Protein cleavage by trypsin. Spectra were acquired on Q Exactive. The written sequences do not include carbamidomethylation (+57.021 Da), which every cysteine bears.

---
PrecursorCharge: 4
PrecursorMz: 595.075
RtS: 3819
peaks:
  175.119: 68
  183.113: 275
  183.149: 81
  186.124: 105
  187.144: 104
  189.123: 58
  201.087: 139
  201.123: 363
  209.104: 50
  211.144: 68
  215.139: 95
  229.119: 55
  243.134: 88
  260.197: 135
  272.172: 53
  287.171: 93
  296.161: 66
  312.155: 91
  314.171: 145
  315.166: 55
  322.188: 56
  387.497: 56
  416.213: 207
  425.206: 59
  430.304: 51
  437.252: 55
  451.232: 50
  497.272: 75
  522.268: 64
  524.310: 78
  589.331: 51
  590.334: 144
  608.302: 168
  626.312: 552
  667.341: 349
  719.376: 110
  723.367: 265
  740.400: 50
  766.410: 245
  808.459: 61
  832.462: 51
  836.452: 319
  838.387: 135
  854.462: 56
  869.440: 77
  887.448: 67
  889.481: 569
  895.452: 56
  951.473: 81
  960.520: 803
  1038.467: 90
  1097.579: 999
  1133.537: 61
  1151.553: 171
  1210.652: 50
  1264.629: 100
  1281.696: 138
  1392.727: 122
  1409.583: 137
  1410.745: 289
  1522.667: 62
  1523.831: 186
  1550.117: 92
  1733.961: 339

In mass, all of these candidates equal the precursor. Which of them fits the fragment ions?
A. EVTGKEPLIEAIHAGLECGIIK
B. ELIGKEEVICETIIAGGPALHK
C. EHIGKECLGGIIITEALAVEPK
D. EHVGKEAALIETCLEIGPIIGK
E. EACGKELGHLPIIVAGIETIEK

Best fit: A

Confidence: 0.99
Assigned peaks: {"183.149": "int(PL-28)", "186.124": "int(GK)", "187.144": "y3^2", "201.087": "int(EA)", "201.123": "a2", "209.104": "int(HA)", "211.144": "int(PL)", "215.139": "int(IE-28)", "229.119": "b2", "243.134": "int(IE)", "260.197": "y2", "287.171": "int(TGK)", "296.161": "int(IEA-18)", "312.155": "b3-18", "314.171": "int(IEA)", "315.166": "int(GKE)", "322.188": "int(AIH)", "416.213": "int(TGKE)", "430.304": "y4", "451.232": "int(EAIH)", "497.272": "b5-18", "524.310": "int(PLIEA)", "590.334": "y5", "626.312": "b6-18", "719.376": "y6", "723.367": "b7-18", "832.462": "y7", "836.452": "b8-18", "854.462": "b8", "889.481": "y8", "960.520": "y9", "1097.579": "y10", "1210.652": "y11", "1281.696": "y12", "1392.727": "y13-18", "1410.745": "y13", "1523.831": "y14", "1733.961": "y16"}